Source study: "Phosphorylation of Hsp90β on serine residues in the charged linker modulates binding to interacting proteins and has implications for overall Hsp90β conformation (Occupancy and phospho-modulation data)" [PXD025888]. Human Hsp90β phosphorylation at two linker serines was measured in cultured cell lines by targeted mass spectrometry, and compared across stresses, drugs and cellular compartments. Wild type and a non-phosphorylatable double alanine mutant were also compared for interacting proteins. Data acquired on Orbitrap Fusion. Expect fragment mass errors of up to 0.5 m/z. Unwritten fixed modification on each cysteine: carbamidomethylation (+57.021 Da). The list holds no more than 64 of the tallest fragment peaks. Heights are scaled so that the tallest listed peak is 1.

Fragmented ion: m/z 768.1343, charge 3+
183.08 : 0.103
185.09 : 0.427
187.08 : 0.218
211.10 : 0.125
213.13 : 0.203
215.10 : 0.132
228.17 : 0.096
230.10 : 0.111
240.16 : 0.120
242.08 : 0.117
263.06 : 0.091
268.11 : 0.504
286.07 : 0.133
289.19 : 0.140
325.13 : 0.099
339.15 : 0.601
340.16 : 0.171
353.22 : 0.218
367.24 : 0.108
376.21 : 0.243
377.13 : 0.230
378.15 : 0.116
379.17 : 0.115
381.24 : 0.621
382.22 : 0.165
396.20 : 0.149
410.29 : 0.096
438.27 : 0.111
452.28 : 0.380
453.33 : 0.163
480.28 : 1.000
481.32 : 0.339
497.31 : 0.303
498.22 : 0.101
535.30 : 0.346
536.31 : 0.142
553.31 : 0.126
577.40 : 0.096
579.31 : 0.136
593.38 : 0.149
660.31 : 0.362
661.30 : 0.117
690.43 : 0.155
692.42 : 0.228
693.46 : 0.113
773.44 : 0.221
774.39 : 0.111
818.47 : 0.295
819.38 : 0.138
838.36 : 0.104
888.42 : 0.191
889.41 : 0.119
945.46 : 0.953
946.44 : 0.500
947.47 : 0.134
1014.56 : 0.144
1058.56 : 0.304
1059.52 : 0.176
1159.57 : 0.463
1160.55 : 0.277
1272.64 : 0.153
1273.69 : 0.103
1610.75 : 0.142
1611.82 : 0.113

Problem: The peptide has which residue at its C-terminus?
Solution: Lysine (K).

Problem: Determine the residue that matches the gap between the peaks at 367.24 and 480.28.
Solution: Difference 113.04, in line with leucine or isoleucine (L/I) (residue mass 113.08).

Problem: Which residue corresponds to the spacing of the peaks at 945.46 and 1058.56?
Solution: A residue mass of 113.08, that of leucine or isoleucine (L/I), matches the observed gap of 113.10.

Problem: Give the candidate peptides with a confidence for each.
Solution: VLPGLLVPLQITLGDIYTQLK[+8.0142] [near certain]

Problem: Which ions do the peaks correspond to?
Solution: 185.09 a2, 213.13 b2, 268.11 y2, 339.15 a4, 367.24 b4, 396.20 y3, 452.28 a5 or b9 2+, 480.28 b5, 481.32 b5 iso1, 497.31 y4, 498.22 y4 iso1, 593.38 b6, 660.31 y5, 661.30 y5 iso1, 692.42 b7, 693.46 b7 iso1, 773.44 y6, 774.39 y6 iso1, 888.42 y7, 889.41 y7 iso1, 945.46 y8, 946.44 y8 iso1, 1058.56 y9, 1059.52 y9 iso1, 1159.57 y10, 1160.55 y10 iso1, 1272.64 y11, 1273.69 y11 iso1, 1610.75 y14, 1611.82 y14 iso1

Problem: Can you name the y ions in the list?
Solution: y2, y3, y4, y5, y6, y7, y8, y9, y10, y11 and y14.